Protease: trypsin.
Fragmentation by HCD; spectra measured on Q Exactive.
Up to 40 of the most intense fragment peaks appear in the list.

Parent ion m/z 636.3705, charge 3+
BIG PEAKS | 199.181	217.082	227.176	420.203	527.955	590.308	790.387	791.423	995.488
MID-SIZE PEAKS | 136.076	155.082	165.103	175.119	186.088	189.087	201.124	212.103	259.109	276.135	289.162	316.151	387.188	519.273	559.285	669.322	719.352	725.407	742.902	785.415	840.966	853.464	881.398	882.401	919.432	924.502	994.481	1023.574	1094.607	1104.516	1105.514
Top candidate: IIVPGYGLAVAQAQHTLR
Posterior probability: 99%
Alternatives: none
PTMs: none
Molecular formula: C87H143N25O23
Calculated monoisotopic mass: 1906.0789 Da
Precursor mass error: +5.7 ppm
Peak assignments:
ion	m/z
imm(Y)	136.08
y1	175.12
a2	199.18
b2	227.18
y15+++	527.96
int PGYGLA	559.29
y6	725.41
y14++	742.90
y15++	791.42
y16++	840.97
y7	853.46
y8	924.50
y9	1023.57
y10	1094.61